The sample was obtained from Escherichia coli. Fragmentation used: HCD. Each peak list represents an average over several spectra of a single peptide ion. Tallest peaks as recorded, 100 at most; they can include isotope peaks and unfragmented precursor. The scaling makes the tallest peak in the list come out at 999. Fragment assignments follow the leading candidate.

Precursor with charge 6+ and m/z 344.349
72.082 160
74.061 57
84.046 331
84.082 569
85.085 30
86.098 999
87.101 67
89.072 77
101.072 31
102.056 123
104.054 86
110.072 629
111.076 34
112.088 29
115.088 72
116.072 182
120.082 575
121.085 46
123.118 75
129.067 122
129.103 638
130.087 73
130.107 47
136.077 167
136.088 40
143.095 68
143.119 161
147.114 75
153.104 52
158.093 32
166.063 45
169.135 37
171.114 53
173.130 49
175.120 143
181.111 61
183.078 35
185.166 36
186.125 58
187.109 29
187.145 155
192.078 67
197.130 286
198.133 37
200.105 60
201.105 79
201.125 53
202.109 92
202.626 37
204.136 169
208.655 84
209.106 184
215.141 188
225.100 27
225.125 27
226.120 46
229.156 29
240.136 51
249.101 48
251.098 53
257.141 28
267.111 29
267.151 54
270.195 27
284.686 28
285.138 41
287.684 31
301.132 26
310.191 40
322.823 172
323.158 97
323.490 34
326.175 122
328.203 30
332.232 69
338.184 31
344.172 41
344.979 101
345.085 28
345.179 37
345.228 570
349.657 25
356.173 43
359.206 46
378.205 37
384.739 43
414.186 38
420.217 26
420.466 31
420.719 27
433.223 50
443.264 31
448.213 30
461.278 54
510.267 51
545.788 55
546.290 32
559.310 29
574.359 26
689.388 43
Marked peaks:
y1+ +K 147.114
y1++ 74.061
y2+ +G 204.136
y3+ +K 332.232
y4+ +E 461.278
y5+ +L 574.359
y5++ 287.684
y6+ +D 689.388
y9++ +HYK 559.310
b2+ +AQ 200.105
y1-H2O+ 129.103
y1-NH3+ 130.087
y2-H2O+ 186.125
y2-NH3+ 187.109
y4-H2O+ 443.264
b2-NH3+ 183.078
int. AHF 356.173
int. FEH 414.186
imm. E-H2O 84.046
imm. K-NH3 84.082
imm. L/I 86.098
imm. Q 101.072
imm. E 102.056
imm. H 110.072
imm. F 120.082
imm. Y 136.077
imm. K-NH3 isotope 85.085
imm. L/I isotope 87.101
imm. H isotope 111.076
imm. F isotope 121.085
y1-H2O+ isotope 130.107
Hits:
1. AQIAHFFEHYKDLEKGK | 0.99
Theoretical neutral mass: 2060.0480 Da; Bonds covered: 8 of 16; From protein: Inorganic pyrophosphatase (ppa, P0A7A9); Order not fixed by the main ion series: A1-Q2, I3-E8, H9-K11